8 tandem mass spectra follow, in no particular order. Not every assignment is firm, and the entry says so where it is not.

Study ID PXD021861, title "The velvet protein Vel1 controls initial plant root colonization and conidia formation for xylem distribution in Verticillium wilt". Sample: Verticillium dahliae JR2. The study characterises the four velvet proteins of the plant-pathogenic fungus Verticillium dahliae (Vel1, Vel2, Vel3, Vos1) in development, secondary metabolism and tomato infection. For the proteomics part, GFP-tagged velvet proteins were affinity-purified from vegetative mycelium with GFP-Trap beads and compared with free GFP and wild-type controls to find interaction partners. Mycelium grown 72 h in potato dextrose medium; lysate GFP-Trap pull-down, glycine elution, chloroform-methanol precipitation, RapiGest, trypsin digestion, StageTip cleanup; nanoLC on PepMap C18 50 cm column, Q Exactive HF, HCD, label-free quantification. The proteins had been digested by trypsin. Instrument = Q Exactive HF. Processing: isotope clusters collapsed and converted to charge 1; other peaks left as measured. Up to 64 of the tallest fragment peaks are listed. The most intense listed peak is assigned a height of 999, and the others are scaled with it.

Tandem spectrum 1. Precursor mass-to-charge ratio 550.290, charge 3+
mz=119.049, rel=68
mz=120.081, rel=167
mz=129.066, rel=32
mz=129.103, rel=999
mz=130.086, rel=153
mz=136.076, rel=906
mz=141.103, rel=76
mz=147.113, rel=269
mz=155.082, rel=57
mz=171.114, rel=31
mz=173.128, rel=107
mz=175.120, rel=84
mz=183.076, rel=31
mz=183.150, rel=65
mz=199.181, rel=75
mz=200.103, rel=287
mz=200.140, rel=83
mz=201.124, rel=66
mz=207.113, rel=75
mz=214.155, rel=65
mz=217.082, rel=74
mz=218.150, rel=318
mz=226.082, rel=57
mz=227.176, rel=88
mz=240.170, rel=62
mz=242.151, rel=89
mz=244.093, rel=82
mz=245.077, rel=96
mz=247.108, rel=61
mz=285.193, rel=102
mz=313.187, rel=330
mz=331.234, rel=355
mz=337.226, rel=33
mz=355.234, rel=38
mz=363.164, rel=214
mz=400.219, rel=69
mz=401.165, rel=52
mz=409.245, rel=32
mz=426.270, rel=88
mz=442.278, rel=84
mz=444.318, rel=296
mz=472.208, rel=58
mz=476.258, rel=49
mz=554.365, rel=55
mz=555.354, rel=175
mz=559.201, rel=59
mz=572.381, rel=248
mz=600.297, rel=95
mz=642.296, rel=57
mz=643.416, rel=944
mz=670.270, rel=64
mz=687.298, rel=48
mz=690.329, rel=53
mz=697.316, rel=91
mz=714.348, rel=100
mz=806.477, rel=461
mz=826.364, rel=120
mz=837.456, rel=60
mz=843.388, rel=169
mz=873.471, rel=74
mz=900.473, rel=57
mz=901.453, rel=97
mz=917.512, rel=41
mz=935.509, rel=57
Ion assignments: 129.103 is a1; 130.086 is y1-NH3; 136.076 is imm(Y); 147.113 is y1; 199.181 is int(IL-CO); 200.103 is int(AQ); 200.140 is y2-H2O; 201.124 is y2-NH3; 214.155 is int(QI-CO); 217.082 is int(DE-CO); 218.150 is y2; 226.082 is int(NE-H2O); 227.176 is int(IL); 242.151 is int(QI); 244.093 is int(NE); 245.077 is int(DE); 285.193 is b2; 313.187 is int(AQI); 331.234 is y3; 355.234 is int(QIL); 363.164 is int(YAQ); 400.219 is b3; 426.270 is int(AQIL); 444.318 is y4; 555.354 is y5-NH3; 572.381 is y5; 600.297 is b5; 643.416 is y6; 697.316 is b6-NH3; 714.348 is b6; 806.477 is y7; 826.364 is b7-NH3; 843.388 is b7; 917.512 is y8-H2O; 935.509 is y8
Sequences that fit:
- (cam)-VKDEANEYAQILAK, 0.55
- VK(cam)DEANEYAQILAK, 0.15

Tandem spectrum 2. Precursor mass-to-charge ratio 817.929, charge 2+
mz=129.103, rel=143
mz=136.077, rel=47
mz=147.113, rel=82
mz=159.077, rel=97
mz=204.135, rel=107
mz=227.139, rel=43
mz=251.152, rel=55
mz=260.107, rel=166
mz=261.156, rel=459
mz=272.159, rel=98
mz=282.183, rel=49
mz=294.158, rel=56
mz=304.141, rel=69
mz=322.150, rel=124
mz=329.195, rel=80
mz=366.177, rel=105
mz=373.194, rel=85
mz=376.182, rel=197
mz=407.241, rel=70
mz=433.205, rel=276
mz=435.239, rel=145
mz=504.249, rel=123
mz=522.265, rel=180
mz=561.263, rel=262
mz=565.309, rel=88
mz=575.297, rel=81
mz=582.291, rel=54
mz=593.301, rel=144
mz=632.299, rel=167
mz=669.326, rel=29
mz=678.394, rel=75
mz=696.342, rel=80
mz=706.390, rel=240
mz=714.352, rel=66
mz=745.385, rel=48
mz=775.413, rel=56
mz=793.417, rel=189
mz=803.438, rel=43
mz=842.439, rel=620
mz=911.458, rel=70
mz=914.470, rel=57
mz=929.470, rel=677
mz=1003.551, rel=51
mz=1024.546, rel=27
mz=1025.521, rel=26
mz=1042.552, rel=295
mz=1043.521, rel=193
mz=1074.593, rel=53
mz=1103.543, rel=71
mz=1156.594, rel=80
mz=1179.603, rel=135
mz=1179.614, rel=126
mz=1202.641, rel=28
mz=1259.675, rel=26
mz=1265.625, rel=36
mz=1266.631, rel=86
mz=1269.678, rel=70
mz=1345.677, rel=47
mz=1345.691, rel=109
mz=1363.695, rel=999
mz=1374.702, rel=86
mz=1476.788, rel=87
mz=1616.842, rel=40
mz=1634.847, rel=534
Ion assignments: 129.103 is y1-H2O; 147.113 is y1; 159.077 is b2; 204.135 is y2; 251.152 is int(HL); 261.156 is y3; 272.159 is b3; 282.183 is int(ALP); 304.141 is int(PSH-H2O); 322.150 is int(PSH); 373.194 is y9++; 376.182 is y4; 433.205 is y5; 435.239 is int(LPSH); 522.265 is int(PSHLS); 561.263 is y7; 565.309 is a6; 575.297 is b6-H2O; 593.301 is b6; 632.299 is y8; 678.394 is a7; 706.390 is b7; 745.385 is y9; 775.413 is b8-H2O; 793.417 is b8; 842.439 is y10; 911.458 is y11-H2O; 929.470 is y11; 1003.551 is b10; 1024.546 is y12-H2O; 1025.521 is y12-NH3; 1042.552 is y12; 1074.593 is b11; 1179.614 is y13; 1202.641 is b13; 1259.675 is b14; 1266.631 is y14; 1345.691 is y15-H2O; 1363.695 is y15; 1374.702 is b15; 1476.788 is y16; 1634.847 is prec
Sequences that fit:
- SALPSHLSPLAGAGN(deam)GGK, 0.99
Elemental formula: C70H115N21O24; Bond coverage: 15 of 17

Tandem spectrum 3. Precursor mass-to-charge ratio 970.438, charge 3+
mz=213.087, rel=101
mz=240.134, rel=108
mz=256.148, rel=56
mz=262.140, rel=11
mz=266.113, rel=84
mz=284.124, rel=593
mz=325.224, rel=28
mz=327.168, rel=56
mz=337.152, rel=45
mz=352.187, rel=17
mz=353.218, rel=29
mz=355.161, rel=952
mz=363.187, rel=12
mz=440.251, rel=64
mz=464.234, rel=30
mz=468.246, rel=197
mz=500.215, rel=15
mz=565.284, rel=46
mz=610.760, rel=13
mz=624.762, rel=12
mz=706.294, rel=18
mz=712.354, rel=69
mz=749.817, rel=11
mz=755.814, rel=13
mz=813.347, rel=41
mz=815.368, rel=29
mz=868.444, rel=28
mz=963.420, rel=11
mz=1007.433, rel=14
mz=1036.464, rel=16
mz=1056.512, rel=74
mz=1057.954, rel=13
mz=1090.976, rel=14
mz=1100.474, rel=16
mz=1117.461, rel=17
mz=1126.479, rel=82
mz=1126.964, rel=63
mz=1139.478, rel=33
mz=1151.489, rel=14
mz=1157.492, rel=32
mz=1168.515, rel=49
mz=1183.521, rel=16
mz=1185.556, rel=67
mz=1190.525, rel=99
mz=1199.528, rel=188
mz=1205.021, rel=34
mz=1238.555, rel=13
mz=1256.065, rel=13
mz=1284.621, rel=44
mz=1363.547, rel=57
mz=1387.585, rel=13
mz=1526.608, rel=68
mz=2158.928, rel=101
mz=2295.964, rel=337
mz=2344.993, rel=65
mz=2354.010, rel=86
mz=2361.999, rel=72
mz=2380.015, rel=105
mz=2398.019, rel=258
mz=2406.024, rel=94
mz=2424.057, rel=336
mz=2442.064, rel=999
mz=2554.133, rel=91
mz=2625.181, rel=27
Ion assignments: 213.087 is b2; 240.134 is int(PAA); 262.140 is y2; 266.113 is b3-H2O; 284.124 is b3; 327.168 is a4; 337.152 is b4-H2O; 353.218 is int(PAAI); 355.161 is b4; 363.187 is y3; 440.251 is a5; 464.234 is y4; 468.246 is b5; 565.284 is y5; 712.354 is y6; 868.444 is y8; 1036.464 is y19++; 1056.512 is y10; 1168.515 is y11-NH3; 1185.556 is y11; 1284.621 is y12; 1363.547 is b13; 1526.608 is b14; 2158.928 is y20; 2344.993 is b22; 2424.057 is y22-H2O; 2442.064 is y22
Sequences that fit:
- DPAAIPWSETGAEYVVESTGVFTTTDK with a calcium ion in place of two protons (+37.947 Da) (unlocalised), 0.90

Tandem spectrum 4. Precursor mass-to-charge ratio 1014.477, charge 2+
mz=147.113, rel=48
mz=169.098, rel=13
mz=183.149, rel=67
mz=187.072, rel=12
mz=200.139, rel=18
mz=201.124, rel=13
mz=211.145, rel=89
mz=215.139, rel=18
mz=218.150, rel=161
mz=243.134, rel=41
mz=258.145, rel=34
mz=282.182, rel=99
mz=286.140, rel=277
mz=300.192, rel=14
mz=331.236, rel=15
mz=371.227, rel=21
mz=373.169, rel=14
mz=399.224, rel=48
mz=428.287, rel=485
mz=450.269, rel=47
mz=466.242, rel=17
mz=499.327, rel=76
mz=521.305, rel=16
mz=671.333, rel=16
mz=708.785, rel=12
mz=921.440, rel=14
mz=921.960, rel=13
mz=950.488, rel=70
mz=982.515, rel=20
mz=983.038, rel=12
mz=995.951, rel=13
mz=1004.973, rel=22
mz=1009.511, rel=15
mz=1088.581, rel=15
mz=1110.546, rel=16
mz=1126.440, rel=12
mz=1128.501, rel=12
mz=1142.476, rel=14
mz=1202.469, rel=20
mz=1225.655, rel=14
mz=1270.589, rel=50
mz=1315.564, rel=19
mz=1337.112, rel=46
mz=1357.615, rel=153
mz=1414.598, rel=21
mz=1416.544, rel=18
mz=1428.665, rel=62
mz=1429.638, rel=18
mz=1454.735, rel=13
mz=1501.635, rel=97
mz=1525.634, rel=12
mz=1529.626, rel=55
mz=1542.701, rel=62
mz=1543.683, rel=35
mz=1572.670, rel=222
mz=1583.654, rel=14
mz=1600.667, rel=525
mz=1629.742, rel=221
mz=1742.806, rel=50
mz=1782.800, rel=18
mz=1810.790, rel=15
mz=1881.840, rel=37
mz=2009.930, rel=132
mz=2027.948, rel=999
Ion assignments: none made
Sequences that fit: unknown

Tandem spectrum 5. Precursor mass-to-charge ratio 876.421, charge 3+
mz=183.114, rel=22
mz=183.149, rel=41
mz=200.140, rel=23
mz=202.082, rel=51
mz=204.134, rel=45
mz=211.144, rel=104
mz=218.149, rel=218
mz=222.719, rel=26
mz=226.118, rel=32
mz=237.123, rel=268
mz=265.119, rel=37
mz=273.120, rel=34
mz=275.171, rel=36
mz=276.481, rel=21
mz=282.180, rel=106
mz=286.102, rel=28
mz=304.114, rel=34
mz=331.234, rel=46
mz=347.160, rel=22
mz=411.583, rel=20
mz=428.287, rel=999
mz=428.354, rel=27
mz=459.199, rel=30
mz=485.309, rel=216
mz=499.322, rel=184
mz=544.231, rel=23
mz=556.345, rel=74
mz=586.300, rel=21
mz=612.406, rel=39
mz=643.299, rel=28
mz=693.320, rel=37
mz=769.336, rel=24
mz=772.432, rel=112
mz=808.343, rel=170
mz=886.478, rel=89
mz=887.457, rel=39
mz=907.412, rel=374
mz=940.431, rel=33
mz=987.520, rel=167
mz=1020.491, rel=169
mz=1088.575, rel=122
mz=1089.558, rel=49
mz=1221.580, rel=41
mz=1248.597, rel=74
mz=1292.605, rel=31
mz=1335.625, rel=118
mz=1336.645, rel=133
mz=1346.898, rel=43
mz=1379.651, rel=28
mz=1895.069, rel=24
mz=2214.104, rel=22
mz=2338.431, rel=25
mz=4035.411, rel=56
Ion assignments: 183.149 is int(PL-CO); 200.140 is y2-H2O; 202.082 is int(SN); 211.144 is int(PL); 218.149 is y2; 273.120 is int(SNA); 282.180 is int(LAP); 331.234 is y3; 347.160 is b6++; 428.287 is y4; 459.199 is int(NC(cam)LA); 499.322 is y5; 612.406 is y6; 693.320 is b6; 772.432 is y7; 808.343 is b7; 886.478 is y8; 907.412 is b8; 987.520 is y9; 1020.491 is b9; 1088.575 is y10; 1221.580 is b11; 1248.597 is y11; 1292.605 is b12; 1335.625 is y12; 1379.651 is b13
Sequences that fit:
- (cam)-TYDGKADVISNASC(cam)TTNC(cam)LAPLAK, 0.35
- TYDGK(cam)ADVISNASC(cam)TTNC(cam)LAPLAK, 0.25
- TYD(cam)GKADVISNASC(cam)TTNC(cam)LAPLAK, 0.15

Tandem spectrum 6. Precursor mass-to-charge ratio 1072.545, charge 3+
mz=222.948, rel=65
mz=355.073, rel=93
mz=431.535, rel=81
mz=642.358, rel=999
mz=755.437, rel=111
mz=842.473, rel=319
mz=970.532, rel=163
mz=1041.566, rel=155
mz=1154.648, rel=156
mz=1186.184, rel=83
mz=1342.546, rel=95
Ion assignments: 642.358 is y5; 755.437 is y6; 842.473 is y7; 970.532 is y8; 1041.566 is y9; 1154.648 is y10
Sequences that fit:
- TQDEEVGDGTTTVIILAGEMLAQSLPQLER picked at isotope +1, 0.60

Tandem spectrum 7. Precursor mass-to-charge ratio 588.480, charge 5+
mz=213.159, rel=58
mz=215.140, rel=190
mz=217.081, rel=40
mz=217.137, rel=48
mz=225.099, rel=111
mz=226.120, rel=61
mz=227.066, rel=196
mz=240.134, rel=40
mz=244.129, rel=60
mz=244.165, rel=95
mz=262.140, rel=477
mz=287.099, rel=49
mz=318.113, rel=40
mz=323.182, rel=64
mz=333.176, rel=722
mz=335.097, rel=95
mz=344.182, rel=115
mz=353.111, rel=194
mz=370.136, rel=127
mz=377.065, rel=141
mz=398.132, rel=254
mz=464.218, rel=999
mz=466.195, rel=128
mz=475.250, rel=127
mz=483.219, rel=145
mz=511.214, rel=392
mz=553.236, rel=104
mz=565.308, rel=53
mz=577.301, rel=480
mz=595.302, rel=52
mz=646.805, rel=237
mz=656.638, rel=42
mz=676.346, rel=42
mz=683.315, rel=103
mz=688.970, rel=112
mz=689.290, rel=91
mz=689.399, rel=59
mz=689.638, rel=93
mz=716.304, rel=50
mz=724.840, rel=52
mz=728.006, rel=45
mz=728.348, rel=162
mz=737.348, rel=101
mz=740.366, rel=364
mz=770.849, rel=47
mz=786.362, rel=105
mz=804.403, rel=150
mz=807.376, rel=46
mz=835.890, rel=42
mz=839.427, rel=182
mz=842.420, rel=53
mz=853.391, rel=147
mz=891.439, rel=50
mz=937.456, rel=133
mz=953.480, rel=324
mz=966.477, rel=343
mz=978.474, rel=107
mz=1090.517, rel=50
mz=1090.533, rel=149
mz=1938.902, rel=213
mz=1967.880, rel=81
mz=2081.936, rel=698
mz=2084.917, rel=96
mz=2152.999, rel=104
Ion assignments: 217.081 is a2; 225.099 is int(SH); 227.066 is b2-H2O; 244.129 is y2-H2O; 262.140 is y2; 287.099 is int(DGN); 318.113 is int(MAD); 323.182 is int(GHK); 333.176 is y3; 398.132 is b4-H2O; 464.218 is y4; 511.214 is b5-H2O; 577.301 is y5; 595.302 is b11-NH3++; 646.805 is y11++; 676.346 is b12-H2O++; 740.366 is y6; 839.427 is y7; 953.480 is y8; 1090.533 is y9; 1967.880 is b17-H2O; 2081.936 is b18-H2O
Sequences that fit:
- EDGNILGHKLEYNYN(deam)SHNVYIMADK, 0.70
- EDGNILGHKLEYN(deam)YNSHNVYIMADK, 0.10

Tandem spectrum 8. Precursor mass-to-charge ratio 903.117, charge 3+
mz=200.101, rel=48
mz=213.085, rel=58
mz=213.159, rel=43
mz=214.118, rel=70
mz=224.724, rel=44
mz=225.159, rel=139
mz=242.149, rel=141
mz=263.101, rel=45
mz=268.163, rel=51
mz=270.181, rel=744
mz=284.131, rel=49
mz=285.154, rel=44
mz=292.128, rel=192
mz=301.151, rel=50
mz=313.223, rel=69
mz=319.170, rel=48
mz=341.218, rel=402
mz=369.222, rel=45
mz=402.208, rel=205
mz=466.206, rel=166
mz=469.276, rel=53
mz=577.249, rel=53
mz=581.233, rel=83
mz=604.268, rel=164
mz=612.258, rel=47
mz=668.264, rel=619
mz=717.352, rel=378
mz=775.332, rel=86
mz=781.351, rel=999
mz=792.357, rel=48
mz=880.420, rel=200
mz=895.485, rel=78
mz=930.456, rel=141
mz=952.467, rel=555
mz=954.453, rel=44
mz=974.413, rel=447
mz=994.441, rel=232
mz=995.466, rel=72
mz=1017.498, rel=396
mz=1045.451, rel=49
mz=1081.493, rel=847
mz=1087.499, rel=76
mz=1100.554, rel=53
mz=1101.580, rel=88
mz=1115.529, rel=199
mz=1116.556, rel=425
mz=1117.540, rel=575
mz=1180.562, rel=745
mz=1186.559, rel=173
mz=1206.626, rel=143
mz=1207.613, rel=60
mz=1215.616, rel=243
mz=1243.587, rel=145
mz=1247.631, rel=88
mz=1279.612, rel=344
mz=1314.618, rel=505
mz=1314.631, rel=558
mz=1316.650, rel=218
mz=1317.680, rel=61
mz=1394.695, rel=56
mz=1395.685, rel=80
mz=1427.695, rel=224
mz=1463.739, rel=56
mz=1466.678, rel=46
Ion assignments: 200.101 is int(QA); 213.085 is int(PD); 213.159 is int(LV); 214.118 is int(NV); 242.149 is int(AVA); 268.163 is int(VAP); 270.181 is b3; 292.128 is int(YQ); 301.151 is int(VSN); 313.223 is a4; 319.170 is y3; 341.218 is b4; 402.208 is y4-CH4SO; 466.206 is y4; 581.233 is y5; 604.268 is y6-CH4SO; 668.264 is y6; 717.352 is y7-CH4SO; 781.351 is y7; 880.420 is y8; 930.456 is y9-CH4SO; 952.467 is b11; 1017.498 is y10-CH4SO; 1081.493 is y10; 1115.529 is b12; 1116.556 is y11-CH4SO; 1180.562 is y11; 1243.587 is b13; 1279.612 is y12; 1314.631 is b14; 1427.695 is b15; 1463.739 is y14
Sequences that fit:
- VAVAPDGN(deam)GGLYQALVVSNVLSDM(ox)GSR picked at isotope +1, 0.90
Elemental formula: C115H188N32O41S; Bond coverage: 15 of 26